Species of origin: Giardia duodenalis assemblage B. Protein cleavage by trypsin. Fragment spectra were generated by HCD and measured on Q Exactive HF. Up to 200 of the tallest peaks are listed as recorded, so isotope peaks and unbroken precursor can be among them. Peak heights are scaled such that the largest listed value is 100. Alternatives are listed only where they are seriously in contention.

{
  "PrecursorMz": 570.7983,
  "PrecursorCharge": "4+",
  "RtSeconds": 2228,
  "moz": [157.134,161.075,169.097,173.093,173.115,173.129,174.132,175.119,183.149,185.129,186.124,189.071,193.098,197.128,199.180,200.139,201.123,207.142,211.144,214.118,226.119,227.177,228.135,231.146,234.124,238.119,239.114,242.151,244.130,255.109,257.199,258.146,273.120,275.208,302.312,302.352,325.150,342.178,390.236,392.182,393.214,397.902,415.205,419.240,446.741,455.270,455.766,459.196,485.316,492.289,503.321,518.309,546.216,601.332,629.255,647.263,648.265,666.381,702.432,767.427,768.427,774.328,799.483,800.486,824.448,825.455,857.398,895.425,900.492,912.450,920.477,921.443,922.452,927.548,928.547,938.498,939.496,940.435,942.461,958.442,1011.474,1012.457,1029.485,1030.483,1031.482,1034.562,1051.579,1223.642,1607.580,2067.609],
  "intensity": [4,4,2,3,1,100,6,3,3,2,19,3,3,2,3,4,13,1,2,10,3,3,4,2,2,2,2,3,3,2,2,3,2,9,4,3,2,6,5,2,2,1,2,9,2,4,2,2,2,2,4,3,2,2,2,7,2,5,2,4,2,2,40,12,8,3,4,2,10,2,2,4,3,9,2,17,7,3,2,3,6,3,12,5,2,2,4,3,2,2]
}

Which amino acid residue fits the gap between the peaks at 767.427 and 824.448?
They sit 57.021 apart, and that matches glycine (G) (residue mass 57.021).

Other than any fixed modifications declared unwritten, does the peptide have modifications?
No reportable modification.

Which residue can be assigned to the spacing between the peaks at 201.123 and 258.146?
For a gap of 57.023, the match is glycine (G), with residue mass 57.021.

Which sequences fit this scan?
SIGMGYHTPITAINGTYIDKK
Estimated probability: 99%

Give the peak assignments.
173.129 is a(2), 938.498 is y(8), 201.123 is b(2), 275.208 is y(2), 824.448 is y(7), 939.496 is y(8) 13C, 174.132 is a(2) 13C, 666.381 is y(5), 390.236 is y(3), 200.139 is internal IN-CO, 1051.579 is y(9), 157.134 is internal AI-CO, 503.321 is y(4), 767.427 is y(6), 228.135 is internal IN, 161.075 is internal GM-CO, 258.146 is b(3), 825.455 is y(7) 13C, 173.093 is internal TA, 244.130 is internal DK, 183.149 is internal PI-CO, 1223.642 is y(11), 189.071 is internal GM, 1034.562 is y(9)-NH3, 459.196 is internal GYHT, 768.427 is y(6) 13C, 211.144 is internal PI, 255.109 is internal NGT-H2O, 392.182 is internal YID, 185.129 is internal AI, 273.120 is internal NGT, 920.477 is y(8)-H2O, 239.114 is internal HT, 257.199 is y(2)-H2O, 485.316 is y(4)-H2O

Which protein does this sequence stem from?
SSU ribosomal protein S17P/S11 (QR46_4117, A0A132NPI8), residues 111 to 131.

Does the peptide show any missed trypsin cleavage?
The sequence shows 1: after K20.

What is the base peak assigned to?
m/z 173.129 is a(2): the first 2 residues (SI), charge 1+, minus CO.

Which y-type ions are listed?
y2, y3, y4, y5, y6, y7, y8, y9 and y11.